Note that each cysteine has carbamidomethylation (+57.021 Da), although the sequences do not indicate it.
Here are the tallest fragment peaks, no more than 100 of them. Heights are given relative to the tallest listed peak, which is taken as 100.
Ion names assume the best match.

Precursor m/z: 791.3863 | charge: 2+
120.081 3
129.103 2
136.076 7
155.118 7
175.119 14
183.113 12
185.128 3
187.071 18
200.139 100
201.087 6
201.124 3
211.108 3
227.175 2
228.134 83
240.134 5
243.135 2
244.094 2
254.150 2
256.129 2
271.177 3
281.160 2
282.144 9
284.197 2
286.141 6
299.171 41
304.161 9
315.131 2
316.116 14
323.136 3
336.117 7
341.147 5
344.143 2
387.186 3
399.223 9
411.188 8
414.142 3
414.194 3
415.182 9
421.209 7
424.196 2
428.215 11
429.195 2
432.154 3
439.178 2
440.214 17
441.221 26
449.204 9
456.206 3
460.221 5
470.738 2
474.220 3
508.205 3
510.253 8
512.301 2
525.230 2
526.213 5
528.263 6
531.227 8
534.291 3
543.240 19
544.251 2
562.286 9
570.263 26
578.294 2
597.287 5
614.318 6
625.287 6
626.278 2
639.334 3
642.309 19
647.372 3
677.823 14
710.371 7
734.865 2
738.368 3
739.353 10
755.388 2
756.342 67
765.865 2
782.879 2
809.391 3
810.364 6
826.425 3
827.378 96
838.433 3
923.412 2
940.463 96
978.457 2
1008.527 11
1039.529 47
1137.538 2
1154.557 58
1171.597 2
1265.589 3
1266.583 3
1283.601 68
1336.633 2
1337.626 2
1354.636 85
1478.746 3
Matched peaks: y1 +R 175.119; y2 +E 304.161; y3 +H 441.221; y4 +E 570.263; y5 +W 756.342; y6 +A 827.378; y6^2 414.194; y7 +L 940.463; y7^2 470.738; y8 +V 1039.529; y9 +D 1154.557; y10 +E 1283.601; y11 +A 1354.636; y11^2 677.823; b2 +NL 228.134; b3 +A 299.171; b4 +E 428.215; b5 +D 543.240; b6 +V 642.309; b7 +L 755.388; b8 +A 826.425; y3-17 424.196; y9-17 1137.538; y10-18 1265.589; y10-17 1266.583; y11-18 1336.633; b2-17 211.108; b3-18 281.160; b3-17 282.144; b4-17 411.188; b5-18 525.230; b5-17 526.213; b6-17 625.287; b7-17 738.368; a2 200.139; a3 271.177; a6 614.318; precursor-17^2 782.879; internal-LA 185.128; internal-AE 201.087; internal-VLA 284.197; internal-AED 316.116; internal-EDV 344.143; internal-DVLA 399.223; internal-AEDV 415.182; internal-LAED 429.195; y11-18 isotope 1337.626
Peptide matches:
1. NLAEDVLAWEHER (very strong, 99%)
Chemical formula: C69H104N20O23
Precursor error: -0.2 ppm
Bonds covered: 11 of 12
Protein: BOS complex subunit NCLN (NCLN, Q969V3)
Precursor neutral mass: 1580.758 Da
Order taken from the database: N1-L2

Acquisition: The biological source of the sample is Homo sapiens. Sample conditions: run type: fraction series; strain: Hep3B; material: cells; health: hepatocellular carcinoma; method: Q Exactive, data-dependent LC-MS/MS; fraction: fraction 1. The technique used to fragment the peptides was HCD.